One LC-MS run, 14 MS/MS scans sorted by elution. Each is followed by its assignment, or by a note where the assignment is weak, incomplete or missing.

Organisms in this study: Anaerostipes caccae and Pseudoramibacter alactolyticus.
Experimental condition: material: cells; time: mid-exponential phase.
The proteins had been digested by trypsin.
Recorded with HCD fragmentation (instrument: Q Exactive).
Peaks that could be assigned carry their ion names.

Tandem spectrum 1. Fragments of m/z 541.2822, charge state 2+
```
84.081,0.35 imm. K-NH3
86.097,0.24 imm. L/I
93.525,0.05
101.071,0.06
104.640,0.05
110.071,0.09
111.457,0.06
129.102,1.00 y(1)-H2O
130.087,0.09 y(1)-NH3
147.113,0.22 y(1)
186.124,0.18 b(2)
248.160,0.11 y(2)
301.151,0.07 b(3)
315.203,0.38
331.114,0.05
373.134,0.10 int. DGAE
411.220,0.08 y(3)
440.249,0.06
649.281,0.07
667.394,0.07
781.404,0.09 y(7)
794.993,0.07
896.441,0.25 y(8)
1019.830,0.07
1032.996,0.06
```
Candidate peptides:
  GKDGAEIYTK (very strong, 99%)
Mods: none; Error: +4.3 ppm; Bonds covered: 5 of 9; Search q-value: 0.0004

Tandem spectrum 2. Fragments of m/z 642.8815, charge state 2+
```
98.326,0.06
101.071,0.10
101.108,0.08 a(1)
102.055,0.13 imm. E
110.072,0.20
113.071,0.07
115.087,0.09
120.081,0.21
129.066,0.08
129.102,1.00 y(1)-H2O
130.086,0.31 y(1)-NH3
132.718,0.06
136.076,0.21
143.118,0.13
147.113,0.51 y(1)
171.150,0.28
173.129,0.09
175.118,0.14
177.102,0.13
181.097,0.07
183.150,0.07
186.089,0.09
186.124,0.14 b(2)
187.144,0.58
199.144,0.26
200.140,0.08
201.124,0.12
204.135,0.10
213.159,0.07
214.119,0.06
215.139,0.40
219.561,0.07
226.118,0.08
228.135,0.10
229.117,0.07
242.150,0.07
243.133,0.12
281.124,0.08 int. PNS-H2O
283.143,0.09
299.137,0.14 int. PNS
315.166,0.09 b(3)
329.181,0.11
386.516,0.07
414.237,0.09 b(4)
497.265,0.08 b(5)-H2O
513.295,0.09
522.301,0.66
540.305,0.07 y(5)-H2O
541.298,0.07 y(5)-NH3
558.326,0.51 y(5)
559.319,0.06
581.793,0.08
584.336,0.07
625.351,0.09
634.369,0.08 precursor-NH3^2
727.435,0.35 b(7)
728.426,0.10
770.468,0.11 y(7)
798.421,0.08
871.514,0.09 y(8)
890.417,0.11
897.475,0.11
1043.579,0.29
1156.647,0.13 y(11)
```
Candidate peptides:
  KGEVTLVPNSLK (very strong, 99%)
Mods: none; Error: +2.8 ppm; Bonds covered: 7 of 11; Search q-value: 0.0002

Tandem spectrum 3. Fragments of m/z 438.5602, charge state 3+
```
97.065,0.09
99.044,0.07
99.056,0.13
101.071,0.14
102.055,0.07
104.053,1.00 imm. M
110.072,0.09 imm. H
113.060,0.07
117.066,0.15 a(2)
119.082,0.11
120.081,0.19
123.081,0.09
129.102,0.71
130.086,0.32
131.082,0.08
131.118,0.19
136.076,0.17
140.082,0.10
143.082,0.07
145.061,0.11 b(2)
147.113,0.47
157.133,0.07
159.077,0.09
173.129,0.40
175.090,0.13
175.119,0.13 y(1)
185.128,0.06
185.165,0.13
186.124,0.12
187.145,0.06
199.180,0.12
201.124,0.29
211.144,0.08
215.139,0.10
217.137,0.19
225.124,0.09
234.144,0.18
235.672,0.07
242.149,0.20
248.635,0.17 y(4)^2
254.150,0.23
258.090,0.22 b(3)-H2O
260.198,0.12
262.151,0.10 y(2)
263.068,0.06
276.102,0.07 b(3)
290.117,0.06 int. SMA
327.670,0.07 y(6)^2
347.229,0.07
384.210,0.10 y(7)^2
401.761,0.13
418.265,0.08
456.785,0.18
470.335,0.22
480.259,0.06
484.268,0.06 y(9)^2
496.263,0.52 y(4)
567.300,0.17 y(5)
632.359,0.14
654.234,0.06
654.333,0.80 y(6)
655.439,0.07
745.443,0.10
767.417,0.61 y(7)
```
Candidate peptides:
  GSMASILSAPHSR (very strong, 99%)
Mods: none; Error: +2.3 ppm; Bonds covered: 9 of 12; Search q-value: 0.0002

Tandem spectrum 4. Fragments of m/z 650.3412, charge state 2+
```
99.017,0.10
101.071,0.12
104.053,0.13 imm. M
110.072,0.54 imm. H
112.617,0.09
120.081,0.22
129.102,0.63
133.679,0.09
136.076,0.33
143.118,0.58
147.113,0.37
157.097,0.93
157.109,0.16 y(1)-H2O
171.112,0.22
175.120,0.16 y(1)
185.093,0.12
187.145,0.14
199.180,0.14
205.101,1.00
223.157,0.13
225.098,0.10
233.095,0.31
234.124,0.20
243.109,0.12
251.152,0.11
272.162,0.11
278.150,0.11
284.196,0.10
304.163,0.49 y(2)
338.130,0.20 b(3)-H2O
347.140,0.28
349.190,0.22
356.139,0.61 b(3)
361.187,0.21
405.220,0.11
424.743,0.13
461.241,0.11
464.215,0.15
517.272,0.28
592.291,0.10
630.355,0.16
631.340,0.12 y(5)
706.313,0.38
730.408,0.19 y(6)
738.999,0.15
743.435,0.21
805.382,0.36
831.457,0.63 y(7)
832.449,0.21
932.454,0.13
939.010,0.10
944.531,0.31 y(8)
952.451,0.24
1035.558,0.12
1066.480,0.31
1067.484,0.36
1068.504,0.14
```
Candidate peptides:
  MSHITVVLDER (very strong, 99%)
Mods: none; Error: +2.0 ppm; Bonds covered: 6 of 10; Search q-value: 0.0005

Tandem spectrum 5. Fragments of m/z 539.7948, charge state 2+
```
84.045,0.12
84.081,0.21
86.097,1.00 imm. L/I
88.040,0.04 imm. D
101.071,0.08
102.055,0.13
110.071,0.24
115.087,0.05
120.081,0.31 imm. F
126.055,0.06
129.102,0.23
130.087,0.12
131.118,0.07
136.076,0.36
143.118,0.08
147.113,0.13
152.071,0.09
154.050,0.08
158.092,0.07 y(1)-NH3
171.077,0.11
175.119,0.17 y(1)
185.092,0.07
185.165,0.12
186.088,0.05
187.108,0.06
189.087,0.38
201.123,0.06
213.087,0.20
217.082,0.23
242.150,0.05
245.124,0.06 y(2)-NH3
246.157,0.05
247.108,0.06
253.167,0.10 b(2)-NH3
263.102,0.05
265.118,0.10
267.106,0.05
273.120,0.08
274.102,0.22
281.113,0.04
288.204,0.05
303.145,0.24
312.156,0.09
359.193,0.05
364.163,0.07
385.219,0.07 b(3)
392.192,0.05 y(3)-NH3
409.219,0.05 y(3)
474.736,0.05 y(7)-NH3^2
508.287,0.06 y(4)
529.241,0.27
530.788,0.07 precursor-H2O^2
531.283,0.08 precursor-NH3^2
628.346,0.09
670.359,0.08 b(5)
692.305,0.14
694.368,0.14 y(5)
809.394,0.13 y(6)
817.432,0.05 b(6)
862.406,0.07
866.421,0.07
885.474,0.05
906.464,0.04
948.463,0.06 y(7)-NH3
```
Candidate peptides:
  LRDWVFSR (very strong, 99%)
Mods: none; Error: +2.9 ppm; Bonds covered: 6 of 7; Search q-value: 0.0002
Probably mixed in: SEGLYPEHF/2 at m/z 539.75, with b(2) at 217.082, b(3) at 274.102, y(2) at 303.145, y(4) at 529.241, y(5) at 692.305, y(7) at 862.406

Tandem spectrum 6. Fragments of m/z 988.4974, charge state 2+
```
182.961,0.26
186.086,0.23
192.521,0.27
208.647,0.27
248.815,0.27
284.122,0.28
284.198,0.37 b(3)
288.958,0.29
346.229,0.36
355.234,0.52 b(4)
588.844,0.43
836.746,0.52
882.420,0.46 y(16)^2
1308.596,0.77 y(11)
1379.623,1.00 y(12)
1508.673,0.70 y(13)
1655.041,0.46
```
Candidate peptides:
  LVAALEAC[Carbamidomethyl]GC[Carbamidomethyl]DEGKEILK (strong, 90%)
Mods: carbamidomethylation on C8 and carbamidomethylation on C10; Error: +2.4 ppm; Bonds covered: 6 of 17; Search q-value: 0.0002

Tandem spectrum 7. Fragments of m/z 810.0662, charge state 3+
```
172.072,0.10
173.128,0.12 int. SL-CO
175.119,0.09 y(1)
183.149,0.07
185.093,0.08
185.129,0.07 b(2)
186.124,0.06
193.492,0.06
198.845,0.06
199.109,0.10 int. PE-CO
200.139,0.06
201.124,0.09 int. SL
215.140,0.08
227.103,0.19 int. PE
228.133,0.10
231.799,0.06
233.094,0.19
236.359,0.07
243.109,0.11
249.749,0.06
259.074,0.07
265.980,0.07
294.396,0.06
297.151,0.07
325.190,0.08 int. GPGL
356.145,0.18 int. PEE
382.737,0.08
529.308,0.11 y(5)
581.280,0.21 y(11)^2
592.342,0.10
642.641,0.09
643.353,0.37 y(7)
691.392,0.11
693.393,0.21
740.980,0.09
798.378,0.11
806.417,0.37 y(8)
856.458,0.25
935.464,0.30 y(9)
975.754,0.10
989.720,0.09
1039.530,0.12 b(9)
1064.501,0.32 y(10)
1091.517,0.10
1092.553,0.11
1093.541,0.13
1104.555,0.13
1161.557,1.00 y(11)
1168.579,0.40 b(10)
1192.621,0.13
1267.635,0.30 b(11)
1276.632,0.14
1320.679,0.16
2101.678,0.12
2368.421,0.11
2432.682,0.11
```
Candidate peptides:
  AIEM[Oxidation]QLHSLEVPEEYGGPGLSR (strong, 90%)
Mods: oxidation on M4; Error: +1.1 ppm; Bonds covered: 10 of 21; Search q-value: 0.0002

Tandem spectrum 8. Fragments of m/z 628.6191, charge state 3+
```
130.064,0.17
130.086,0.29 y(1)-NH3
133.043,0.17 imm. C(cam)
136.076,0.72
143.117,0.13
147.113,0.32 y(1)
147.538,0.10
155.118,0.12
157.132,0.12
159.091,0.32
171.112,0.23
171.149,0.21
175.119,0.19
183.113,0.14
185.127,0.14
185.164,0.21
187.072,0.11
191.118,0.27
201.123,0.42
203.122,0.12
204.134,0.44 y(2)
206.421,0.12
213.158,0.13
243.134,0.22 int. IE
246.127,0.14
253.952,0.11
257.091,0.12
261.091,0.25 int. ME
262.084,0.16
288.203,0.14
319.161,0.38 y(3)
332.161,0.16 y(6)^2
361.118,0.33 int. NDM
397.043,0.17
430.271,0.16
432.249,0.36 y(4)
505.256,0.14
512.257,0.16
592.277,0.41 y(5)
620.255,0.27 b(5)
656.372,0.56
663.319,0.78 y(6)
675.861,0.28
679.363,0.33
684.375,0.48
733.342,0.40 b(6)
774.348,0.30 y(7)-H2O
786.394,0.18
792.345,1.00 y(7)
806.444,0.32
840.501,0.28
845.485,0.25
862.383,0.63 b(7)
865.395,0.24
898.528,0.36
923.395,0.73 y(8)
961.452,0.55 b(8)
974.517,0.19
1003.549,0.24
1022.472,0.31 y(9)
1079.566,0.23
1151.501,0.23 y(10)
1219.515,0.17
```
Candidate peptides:
  MKNDMIEVMEAC[Carbamidomethyl]IDGK (very strong, 99%)
Mods: carbamidomethylation on C12; Error: +3.1 ppm; Bonds covered: 11 of 15; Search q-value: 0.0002

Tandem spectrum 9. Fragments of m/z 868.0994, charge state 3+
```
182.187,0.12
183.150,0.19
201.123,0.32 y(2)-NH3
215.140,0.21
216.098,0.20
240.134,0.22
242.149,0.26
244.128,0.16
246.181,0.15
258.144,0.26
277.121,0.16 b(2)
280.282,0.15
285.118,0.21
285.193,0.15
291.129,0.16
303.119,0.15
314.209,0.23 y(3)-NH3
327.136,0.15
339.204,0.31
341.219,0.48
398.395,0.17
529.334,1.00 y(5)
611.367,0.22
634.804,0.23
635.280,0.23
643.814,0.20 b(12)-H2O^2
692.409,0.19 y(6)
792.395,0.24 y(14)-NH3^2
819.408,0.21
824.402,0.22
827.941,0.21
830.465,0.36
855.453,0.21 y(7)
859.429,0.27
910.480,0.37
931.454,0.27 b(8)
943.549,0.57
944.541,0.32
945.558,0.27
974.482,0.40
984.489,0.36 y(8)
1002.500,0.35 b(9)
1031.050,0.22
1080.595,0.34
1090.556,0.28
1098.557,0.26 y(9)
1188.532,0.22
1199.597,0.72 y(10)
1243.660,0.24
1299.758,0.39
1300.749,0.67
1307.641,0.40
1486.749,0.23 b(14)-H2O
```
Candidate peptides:
  EFGIHSFLASNTVTNEYYPTLAK (strong, 90%)
Mods: none; Error: +0.5 ppm; Bonds covered: 9 of 22; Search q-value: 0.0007

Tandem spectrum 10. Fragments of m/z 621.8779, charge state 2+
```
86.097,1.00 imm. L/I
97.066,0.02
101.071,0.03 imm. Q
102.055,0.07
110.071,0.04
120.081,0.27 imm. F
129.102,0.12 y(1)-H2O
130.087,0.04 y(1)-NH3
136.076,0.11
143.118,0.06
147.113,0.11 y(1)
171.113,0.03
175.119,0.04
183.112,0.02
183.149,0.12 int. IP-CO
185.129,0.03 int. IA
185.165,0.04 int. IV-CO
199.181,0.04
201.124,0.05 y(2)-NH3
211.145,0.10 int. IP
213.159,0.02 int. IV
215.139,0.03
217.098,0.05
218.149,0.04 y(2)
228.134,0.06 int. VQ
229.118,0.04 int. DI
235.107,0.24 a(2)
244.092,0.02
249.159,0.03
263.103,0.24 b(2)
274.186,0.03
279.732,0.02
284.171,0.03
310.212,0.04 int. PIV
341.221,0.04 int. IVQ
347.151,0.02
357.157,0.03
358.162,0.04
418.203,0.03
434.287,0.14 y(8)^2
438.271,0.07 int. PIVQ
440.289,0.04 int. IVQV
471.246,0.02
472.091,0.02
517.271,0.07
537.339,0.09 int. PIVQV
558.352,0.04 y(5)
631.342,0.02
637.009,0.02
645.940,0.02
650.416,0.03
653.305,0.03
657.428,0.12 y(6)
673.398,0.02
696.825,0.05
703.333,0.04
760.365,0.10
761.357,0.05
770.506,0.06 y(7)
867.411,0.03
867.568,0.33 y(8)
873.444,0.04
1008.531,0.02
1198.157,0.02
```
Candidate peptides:
  FDIPIVQVIAK (very strong, 99%)
Mods: none; Error: +2.3 ppm; Bonds covered: 7 of 10; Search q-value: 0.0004

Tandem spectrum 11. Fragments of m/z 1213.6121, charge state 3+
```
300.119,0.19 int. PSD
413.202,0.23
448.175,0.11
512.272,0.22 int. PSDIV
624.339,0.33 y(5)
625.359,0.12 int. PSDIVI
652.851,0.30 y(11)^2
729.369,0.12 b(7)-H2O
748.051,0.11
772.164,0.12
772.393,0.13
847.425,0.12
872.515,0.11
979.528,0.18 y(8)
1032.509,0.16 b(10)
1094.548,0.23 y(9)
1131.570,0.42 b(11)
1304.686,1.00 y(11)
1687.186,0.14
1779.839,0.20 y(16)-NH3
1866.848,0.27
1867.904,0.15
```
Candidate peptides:
  FVDQLSGVDAVPSDIVISTNGGYPLDQNIYQSVK (weak, 60%)

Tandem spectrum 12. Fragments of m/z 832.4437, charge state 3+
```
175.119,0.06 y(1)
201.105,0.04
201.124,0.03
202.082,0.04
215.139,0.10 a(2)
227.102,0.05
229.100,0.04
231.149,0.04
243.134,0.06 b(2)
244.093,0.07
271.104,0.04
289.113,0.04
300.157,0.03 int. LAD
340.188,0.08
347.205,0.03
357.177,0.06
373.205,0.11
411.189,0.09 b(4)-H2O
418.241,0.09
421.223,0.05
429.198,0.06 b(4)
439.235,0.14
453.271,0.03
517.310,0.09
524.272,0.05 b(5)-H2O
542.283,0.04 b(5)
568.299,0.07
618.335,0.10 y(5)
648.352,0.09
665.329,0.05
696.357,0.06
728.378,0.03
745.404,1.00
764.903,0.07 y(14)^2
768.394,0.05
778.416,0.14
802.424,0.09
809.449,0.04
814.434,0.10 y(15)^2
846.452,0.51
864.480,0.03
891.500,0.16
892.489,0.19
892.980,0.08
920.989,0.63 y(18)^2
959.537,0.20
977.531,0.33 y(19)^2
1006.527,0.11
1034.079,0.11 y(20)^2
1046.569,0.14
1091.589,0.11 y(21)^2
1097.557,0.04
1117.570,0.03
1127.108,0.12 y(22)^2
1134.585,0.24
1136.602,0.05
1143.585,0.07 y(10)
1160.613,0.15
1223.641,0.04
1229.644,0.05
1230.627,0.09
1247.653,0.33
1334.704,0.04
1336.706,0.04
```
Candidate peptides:
  ELADLLGGVVGATRPAIEDGWISR (strong, 90%)
Mods: none; Error: -3.5 ppm; Bonds covered: 10 of 23; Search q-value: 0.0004
Probably mixed in: KYFPELIDQISNSLTPMVATAR/3 at m/z 832.11, with y(3) at 347.205, y(4) at 418.241, b(3) at 439.235, y(5) at 517.310, y(6) at 648.352, b(5) at 665.329, y(7) at 745.404, b(6) at 778.416, y(8) at 846.452, b(7) at 891.500, y(9) at 959.537, b(8) at 1006.527, y(10) at 1046.569, b(9) at 1134.585, y(11) at 1160.613, y(12) at 1247.653, b(11) at 1334.704

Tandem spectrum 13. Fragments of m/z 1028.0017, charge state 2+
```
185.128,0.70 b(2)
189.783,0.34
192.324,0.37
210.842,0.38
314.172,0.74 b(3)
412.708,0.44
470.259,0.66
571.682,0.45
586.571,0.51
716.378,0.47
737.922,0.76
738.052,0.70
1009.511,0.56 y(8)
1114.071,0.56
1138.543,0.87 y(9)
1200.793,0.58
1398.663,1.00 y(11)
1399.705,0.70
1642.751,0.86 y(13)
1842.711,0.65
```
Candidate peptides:
  AIEVDEFLEEVARDYEK (strong, 90%)
Mods: none; Error: +2.2 ppm; Bonds covered: 6 of 16; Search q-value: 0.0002

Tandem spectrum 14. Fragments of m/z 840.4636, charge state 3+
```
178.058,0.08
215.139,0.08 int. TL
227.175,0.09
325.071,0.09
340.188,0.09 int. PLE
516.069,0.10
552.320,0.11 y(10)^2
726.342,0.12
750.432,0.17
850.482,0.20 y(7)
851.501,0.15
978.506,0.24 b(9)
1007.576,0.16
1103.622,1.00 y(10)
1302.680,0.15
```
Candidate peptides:
  AGLFLSFQNPLEVPGVTLSNFIR (weak, 60%)